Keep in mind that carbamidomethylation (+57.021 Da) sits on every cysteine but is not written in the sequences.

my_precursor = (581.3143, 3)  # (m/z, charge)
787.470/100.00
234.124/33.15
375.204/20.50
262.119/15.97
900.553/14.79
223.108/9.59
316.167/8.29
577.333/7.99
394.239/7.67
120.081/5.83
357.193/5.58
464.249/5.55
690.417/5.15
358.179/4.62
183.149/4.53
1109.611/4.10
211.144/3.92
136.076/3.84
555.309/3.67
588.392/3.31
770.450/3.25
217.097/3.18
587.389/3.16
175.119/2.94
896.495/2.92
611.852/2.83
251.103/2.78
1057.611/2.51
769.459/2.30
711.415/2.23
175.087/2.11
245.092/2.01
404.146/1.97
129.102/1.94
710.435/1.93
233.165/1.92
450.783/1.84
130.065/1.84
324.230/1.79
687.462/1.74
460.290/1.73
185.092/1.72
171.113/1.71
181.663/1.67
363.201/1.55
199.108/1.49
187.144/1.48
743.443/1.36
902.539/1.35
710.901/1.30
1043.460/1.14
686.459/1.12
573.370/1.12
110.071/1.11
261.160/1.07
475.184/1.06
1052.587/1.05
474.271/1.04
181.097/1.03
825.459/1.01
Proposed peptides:
- SYAPTIGGVADHLATLR (90%)
Chemical formula: C77H124N22O24
Precursor error: +3.0 ppm
Explained intensity: 13%
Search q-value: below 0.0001
Protein match: 1-deoxy-D-xylulose-5-phosphate synthase (dxs, P9WNS3)
Residues: 176-192
Assignments: 175.119 (y(1)); 460.290 (y(4)); 573.370 (y(5)); 710.435 (y(6)); 825.459 (y(7)); 896.495 (y(8)); 1052.587 (y(10)); 1109.611 (y(11)); 555.309 (y(11)(2+)); 611.852 (y(12)(2+)); 710.901 (y(14)(2+)); 474.271 (y(14)(3+)); 251.103 (b(2)); 223.108 (a(2)); 110.071 (imm(H)); 136.076 (imm(Y))
Probable co-eluting peptide: NFLPLLTSTR, 2+, precursor 581.34. Ions: 262.119 (b(2)); 363.201 (y(3)); 375.204 (b(3)); 464.249 (y(4)); 577.333 (y(5)); 690.417 (y(6)); 787.470 (y(7)); 900.553 (y(8))

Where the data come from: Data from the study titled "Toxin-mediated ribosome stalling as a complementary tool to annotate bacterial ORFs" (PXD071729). The sample is from Mycobacterium tuberculosis H37Rv. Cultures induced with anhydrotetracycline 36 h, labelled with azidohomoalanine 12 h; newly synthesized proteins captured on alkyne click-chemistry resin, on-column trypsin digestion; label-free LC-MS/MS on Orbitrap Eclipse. The proteins were cleaved with trypsin. These spectra were measured on Orbitrap Eclipse.